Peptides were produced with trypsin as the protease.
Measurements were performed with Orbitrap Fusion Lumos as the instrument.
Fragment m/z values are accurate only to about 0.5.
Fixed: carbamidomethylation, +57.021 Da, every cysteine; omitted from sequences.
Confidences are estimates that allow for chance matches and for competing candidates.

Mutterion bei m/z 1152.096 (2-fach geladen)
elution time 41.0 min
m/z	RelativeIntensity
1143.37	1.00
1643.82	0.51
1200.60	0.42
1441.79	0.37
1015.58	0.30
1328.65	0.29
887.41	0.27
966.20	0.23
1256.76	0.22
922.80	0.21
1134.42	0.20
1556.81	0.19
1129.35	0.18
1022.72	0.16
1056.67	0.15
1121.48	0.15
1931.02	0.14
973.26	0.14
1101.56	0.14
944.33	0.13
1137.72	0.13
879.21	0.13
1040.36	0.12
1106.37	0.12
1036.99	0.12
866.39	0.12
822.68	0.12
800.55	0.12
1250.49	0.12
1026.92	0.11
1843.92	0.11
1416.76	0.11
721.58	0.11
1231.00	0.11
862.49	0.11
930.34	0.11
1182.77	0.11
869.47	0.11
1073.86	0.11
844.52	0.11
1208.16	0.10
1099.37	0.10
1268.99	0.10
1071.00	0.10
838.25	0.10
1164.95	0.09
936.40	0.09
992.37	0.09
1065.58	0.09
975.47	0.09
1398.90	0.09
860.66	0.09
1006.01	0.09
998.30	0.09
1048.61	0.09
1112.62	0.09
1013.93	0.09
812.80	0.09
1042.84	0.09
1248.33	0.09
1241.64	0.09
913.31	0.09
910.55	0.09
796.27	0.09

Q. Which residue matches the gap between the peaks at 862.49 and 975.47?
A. Gap of 112.98 observed, consistent with residue mass 113.08 for leucine or isoleucine (L/I).

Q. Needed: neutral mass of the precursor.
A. 2302.177 Da [(m/z − 1.00728) × 2].

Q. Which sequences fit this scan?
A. TGTISSISDLQGKKSCHTGLGR
How sure: 0.99

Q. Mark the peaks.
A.
mz,ion
887.41,y8
1015.58,y9 +K
1200.60,y11 +GK
1328.65,y12 +Q
1441.79,y13 +L
721.58,y13^2+
1556.81,y14 +D
1643.82,y15 +S
822.68,y15^2+
879.21,y16^2+ +I
1843.92,y17 +S
1931.02,y18 +S
966.20,y18^2+
1022.72,y19^2+ +I
1101.56,y21^2+ +GT
862.49,b9
975.47,b10 +L
1416.76,b14
1143.37,prec-H2O^2+

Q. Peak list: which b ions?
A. b9, b10 and b14.

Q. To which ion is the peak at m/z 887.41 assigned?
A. m/z 887.41 represents y8, namely the last 8 residues (SCHTGLGR), charge 1+.